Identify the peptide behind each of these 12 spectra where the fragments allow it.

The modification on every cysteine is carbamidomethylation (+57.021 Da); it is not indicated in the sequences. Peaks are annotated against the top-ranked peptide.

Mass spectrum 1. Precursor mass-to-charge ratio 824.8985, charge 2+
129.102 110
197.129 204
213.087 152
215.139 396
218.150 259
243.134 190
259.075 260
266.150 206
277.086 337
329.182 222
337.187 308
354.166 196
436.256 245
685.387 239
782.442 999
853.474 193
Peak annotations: 218.150 -> y2, 685.387 -> y7, 782.442 -> y8, 853.474 -> y9, 243.134 -> b2, 129.102 -> y1-H2O, 329.182 -> y3-H2O, 354.166 -> b3-H2O, 215.139 -> a2, 259.075 -> internal-EM[+15.9949]-H2O, 266.150 -> internal-APP, 277.086 -> internal-EM[+15.9949], 337.187 -> internal-APPA, 436.256 -> internal-PPAAV
Call: ELEM[+15.9949]YNAPPAAVEAK, fairly confident
Formula: C72H113N17O25S
Protein match: Prostatic steroid-binding protein C1 (Psbpc1, P02782)
Residues: 48-62
Taxon: Rattus norvegicus

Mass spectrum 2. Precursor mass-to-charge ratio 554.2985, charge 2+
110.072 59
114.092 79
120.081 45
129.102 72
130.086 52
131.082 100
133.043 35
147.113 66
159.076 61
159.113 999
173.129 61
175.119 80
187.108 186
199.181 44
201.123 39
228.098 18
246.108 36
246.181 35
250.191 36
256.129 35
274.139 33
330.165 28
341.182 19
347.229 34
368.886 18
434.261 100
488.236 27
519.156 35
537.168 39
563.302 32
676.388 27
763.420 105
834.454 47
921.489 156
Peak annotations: -
Call: none found

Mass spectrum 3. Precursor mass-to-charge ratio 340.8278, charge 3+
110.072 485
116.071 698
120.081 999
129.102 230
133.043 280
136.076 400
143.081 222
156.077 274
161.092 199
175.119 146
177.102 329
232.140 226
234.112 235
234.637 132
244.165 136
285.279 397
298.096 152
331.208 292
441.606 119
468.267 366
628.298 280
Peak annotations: -
Call: no peptide assigned

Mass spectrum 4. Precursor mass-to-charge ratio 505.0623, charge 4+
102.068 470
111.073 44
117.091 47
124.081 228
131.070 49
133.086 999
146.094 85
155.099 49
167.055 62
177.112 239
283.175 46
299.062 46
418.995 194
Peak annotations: -
Call: no peptide assigned

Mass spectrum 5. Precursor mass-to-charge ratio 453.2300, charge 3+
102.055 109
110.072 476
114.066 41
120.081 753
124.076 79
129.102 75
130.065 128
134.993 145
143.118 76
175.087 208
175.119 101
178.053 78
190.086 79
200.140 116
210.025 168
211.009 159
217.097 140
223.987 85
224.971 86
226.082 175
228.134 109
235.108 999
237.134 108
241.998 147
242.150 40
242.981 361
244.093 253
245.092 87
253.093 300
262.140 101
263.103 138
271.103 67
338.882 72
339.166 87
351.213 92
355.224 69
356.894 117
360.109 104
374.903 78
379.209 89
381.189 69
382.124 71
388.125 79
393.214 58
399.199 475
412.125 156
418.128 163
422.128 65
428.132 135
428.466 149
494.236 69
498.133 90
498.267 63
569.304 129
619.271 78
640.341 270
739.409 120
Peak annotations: 262.140 -> y2, 399.199 -> y3, 498.267 -> y4, 569.304 -> y5, 640.341 -> y6, 739.409 -> y7, 263.103 -> b2, 619.271 -> b5, 129.102 -> y1-H2O, 381.189 -> y3-H2O, 245.092 -> b2-H2O, 235.108 -> a2, 200.140 -> internal-NL-CO, 226.082 -> internal-EN-H2O, 228.134 -> internal-NL, 237.134 -> internal-VH, 242.150 -> internal-VAA, 244.093 -> internal-EN, 253.093 -> internal-HD, 379.209 -> internal-AAVH, 102.055 -> imm(E), 110.072 -> imm(H), 120.081 -> imm(F)
Call: DFENLVAAVHDK, confident
Formula: C60H92N16O20
Protein match: Amino acid transporter heavy chain SLC3A1 (Slc3a1, Q64319)
Residues: 189-200
Taxon: Rattus norvegicus

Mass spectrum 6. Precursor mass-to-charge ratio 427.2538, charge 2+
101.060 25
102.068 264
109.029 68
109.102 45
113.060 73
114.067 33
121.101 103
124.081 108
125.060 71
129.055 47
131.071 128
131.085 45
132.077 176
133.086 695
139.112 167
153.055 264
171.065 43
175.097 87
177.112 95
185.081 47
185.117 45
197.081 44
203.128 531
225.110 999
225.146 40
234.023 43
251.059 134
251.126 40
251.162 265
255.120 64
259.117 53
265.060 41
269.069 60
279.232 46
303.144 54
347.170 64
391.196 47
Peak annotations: -
Call: unassigned

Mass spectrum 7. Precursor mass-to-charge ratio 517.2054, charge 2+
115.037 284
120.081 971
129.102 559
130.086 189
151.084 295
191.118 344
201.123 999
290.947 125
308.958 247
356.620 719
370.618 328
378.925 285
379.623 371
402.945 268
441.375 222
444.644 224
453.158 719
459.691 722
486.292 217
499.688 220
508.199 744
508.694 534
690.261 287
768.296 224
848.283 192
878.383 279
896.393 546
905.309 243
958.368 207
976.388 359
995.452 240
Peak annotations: -
Call: unknown

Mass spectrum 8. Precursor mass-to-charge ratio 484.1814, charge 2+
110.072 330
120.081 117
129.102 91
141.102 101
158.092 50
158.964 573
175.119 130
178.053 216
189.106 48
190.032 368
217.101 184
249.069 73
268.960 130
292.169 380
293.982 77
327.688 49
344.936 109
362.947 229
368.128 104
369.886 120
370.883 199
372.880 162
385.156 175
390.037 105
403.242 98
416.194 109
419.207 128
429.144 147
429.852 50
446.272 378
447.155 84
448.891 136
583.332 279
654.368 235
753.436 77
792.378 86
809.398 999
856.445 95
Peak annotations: -
Call: no peptide assigned

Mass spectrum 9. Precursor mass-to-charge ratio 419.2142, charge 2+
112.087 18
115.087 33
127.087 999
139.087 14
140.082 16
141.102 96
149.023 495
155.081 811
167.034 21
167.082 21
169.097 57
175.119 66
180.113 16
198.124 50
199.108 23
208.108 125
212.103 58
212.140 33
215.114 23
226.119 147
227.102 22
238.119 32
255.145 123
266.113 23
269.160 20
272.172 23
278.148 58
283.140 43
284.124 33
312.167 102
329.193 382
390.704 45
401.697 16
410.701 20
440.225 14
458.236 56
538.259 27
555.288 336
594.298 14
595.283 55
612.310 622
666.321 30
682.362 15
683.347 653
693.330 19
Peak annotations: 175.119 -> y1, 272.172 -> y2, 329.193 -> y3, 555.288 -> y5, 278.148 -> y5²⁺, 612.310 -> y6, 683.347 -> y7, 390.704 -> y8²⁺, 155.081 -> b2, 226.119 -> b3, 283.140 -> b4, 255.145 -> y2-NH3, 312.167 -> y3-NH3, 538.259 -> y5-NH3, 594.298 -> y6-H2O, 595.283 -> y6-NH3, 666.321 -> y7-NH3, 208.108 -> b3-H2O, 127.087 -> a2, 198.124 -> a3, 410.701 -> precursor-NH3²⁺, 141.102 -> internal-PA-CO, 169.097 -> internal-PA, 199.108 -> internal-EP-CO, 227.102 -> internal-EP, 266.113 -> internal-GEP-H2O, 284.124 -> internal-GEP, 112.087 -> imm(R-NH3)
Call: GPAGEPGPR, leaning

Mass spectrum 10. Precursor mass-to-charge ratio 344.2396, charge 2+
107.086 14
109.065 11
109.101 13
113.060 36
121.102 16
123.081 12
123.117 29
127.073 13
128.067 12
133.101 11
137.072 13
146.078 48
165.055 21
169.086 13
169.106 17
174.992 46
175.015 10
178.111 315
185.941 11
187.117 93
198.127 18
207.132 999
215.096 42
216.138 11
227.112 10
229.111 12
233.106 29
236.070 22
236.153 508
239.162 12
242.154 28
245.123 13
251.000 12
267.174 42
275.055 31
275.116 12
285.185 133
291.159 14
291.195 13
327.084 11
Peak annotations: -
Call: unassigned

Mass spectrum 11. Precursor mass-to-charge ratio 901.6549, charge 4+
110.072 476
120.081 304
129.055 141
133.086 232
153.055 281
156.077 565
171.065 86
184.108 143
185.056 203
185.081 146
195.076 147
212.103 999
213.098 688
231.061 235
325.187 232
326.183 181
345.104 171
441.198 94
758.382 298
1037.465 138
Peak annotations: -
Call: not identified

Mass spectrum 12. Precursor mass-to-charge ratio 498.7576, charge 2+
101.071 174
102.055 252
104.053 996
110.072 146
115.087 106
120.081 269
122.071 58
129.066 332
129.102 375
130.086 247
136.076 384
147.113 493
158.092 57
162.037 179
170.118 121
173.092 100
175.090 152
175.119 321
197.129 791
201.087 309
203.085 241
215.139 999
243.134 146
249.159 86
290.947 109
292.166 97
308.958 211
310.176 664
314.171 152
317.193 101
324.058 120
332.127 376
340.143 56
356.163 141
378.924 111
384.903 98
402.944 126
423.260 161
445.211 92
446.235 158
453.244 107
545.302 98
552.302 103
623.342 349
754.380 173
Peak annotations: 147.113 -> y1, 310.176 -> y2, 423.260 -> y3, 552.302 -> y4, 623.342 -> y5, 754.380 -> y6, 243.134 -> b2, 445.211 -> b4, 129.102 -> y1-H2O, 130.086 -> y1-NH3, 292.166 -> y2-H2O, 356.163 -> b3-H2O, 102.055 -> a1, 215.139 -> a2, 173.092 -> internal-AE-CO, 175.090 -> internal-MA-CO, 201.087 -> internal-AE, 203.085 -> internal-MA, 314.171 -> internal-AEI, 332.127 -> internal-MAE, 104.053 -> imm(M), 136.076 -> imm(Y)
Call: EIMAEIYK, fairly confident
Formula: C45H73N9O14S
Protein match: Cathepsin B (Ctsb, P00787)
Residues: 238-245
Taxon: Rattus norvegicus

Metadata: The sample under study is from Rattus norvegicus. The proteins had been digested by trypsin.